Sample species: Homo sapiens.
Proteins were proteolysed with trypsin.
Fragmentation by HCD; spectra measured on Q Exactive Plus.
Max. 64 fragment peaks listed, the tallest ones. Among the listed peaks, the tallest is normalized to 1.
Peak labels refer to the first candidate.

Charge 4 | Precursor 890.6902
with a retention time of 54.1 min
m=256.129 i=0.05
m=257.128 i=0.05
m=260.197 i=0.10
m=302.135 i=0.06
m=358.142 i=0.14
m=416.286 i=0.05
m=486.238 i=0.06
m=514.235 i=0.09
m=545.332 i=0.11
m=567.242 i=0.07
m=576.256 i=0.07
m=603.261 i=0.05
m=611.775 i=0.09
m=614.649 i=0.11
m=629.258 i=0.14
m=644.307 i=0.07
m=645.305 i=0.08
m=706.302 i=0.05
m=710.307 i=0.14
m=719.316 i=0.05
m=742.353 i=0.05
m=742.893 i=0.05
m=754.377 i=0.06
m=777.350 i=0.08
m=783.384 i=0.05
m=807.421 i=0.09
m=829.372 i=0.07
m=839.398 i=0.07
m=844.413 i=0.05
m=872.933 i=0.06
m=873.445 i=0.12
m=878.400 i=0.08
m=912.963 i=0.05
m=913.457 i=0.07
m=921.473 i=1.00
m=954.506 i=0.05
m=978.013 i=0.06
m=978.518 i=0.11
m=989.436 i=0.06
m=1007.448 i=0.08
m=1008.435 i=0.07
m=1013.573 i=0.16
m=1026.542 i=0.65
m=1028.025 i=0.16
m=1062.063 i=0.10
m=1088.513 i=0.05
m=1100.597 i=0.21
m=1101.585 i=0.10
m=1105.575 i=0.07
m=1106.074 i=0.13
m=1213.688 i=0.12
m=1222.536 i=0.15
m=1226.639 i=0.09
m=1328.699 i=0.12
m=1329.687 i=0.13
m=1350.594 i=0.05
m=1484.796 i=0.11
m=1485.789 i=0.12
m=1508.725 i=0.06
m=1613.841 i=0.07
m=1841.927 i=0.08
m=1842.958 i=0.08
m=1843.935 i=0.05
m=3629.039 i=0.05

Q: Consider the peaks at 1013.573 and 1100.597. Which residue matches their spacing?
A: Spacing 87.024 -> serine (S), residue mass 87.032.

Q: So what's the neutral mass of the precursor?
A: (m/z − 1.00728) × 4 = 3558.732 Da.

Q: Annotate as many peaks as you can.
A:
256.129: SAP internal
257.128: GAQ internal
260.197: y2
302.135: b3
358.142: PME internal
416.286: y4
514.235: PMEGV internal
545.332: y5
567.242: b11-18^2
576.256: b11^2
603.261: b12-17^2
611.775: b12^2
614.649: y17^3
629.258: PMEGVD internal
706.302: b6
710.307: b14-18^2
719.316: b14^2
742.893: y14^2
777.350: b7
807.421: y15^2
872.933: y16^2
878.400: b8
912.963: y17-17^2
913.457: y17-17^2+i
921.473: y17^2
978.013: y18^2
978.518: y18^2+i
989.436: b9-18
1007.448: b9
1013.573: y9
1026.542: y19^2
1062.063: y20^2
1100.597: y10
1105.575: y21^2
1106.074: y21^2+i
1213.688: y11
1222.536: b12
1328.699: y12
1350.594: b13
1484.796: y14
1485.789: y14+i
1613.841: y15
1841.927: y17

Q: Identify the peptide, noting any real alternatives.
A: TAEEM(+15.99)KATESGAQSAPLPMEGVDISPKQDEGVLK (confidence 0.99)

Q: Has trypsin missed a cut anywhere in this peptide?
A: Missed cleavage count: 2; located after K6 and K27.

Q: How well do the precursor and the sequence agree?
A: The theoretical value, m/z 890.6840, yields a relative error of +6.9 ppm.

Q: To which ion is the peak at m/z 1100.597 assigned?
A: The peak at m/z 1100.597 is y10: the last 10 residues (SPKQDEGVLK), charge 1+.

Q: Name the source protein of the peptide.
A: Peptidyl-prolyl cis-trans isomerase FKBP4 (FKBP4, Q02790), residues 2 to 35.